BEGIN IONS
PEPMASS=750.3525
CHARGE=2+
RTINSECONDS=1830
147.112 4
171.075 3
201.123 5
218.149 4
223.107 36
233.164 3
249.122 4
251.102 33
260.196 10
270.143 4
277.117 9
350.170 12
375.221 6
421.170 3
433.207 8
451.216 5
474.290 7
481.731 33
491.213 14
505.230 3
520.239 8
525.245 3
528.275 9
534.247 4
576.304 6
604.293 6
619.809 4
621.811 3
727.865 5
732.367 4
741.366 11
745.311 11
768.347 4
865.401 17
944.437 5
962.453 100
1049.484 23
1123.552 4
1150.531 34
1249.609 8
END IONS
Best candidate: SYVTSPPSFSNDAK, probability 99%
Calculated mass: 1498.6940 Da; Bond coverage: 9 of 13; Stretches of unproven order: S1-Y2, S8-F9, S10-D12
Fragment annotation: 962.453 = y(9); 223.107 = a(2); 1150.531 = y(11); 251.102 = b(2); 481.731 = y(9) 2+; 1049.484 = y(10); 865.401 = y(8); 350.170 = b(3); 520.239 = b(5)-H2O; 1249.609 = y(12); 433.207 = y(8) 2+; 944.437 = y(9)-H2O; 451.216 = b(4); 201.123 = y(2)-NH3; 147.112 = y(1); 534.247 = y(5); 768.347 = y(7); 218.149 = y(2); 525.245 = y(10) 2+

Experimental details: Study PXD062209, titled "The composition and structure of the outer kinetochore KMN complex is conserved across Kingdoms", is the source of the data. The sample was sourced from Arabidopsis thaliana. Affinity purification coupled to mass spectrometry in Arabidopsis cell suspension cultures was used to define the composition of the outer kinetochore KMN complex in plants. DSN1, CSM1 (N- and C-terminal GSrhino fusions) and KNL1 (N-terminal fusion) served as baits, each purified in triplicate. Interactors were filtered against a large control AP-MS dataset of non-related baits. Recorded for this sample: material: cell suspension culture; extract: GSrhino affinity purification, on-bead digest. The sample was digested using trypsin. Data acquired on Q Exactive.